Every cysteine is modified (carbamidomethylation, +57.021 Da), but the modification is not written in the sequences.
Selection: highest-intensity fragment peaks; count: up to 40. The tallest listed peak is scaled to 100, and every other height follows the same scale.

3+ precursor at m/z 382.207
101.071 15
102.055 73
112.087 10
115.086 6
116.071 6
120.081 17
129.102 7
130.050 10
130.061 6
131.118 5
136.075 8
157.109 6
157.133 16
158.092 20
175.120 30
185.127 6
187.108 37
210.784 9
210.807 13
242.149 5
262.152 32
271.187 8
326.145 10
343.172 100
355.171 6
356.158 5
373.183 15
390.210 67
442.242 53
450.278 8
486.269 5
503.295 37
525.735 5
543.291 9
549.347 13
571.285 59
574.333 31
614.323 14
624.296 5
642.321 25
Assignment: RADVEALQSR - confident, 99%
Elemental formula: C46H81N17O17; Intensity explained: 79%; Backbone bonds with an ion: 7 of 9; Protein: Flp pilus assembly protein CpaB (cpaB3, Q0KCZ7); Residues the ladder does not order: R1-D3
Fragment annotation:
y1: 175.12
y2: 262.15
y3: 390.21
y4: 503.30
y5: 574.33
b3: 343.17
b4: 442.24
b5: 571.29
b6: 642.32
y1-H2O: 157.11
y1-NH3: 158.09
y3-NH3: 373.18
y4-NH3: 486.27
b3-NH3: 326.15
a5: 543.29
a6: 614.32
internal AL-CO: 157.13
internal AL: 185.13
internal LQ: 242.15
Imm-Q: 101.07
Imm-E: 102.06
Imm-R-NH3: 112.09

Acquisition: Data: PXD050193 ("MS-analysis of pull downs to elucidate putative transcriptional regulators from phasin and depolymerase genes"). The sample was obtained from Cupriavidus necator H16. Biotinylated promoter DNA on streptavidin magnetic beads pulled down proteins from French-press lysates. Eluates were separated by SDS-PAGE, then in-gel reduced, alkylated and trypsin-digested, and desalted on C18 StageTips. Analysis used a 50 cm C18 nanoLC column on a Q Exactive HF, DDA top10 HCD. Recorded for this sample: strain: Re2058/pCB113 (derived from H16); material: promoter pull-down eluate from crude protein extract; medium: mineral salts medium with canola oil and urea; treatment: promoter DNA pull-down. Protease for the digest: trypsin. The data come from Q Exactive HF. Peaks come from MaxQuant's processed lists, in which most multiply charged fragments are given as 1+.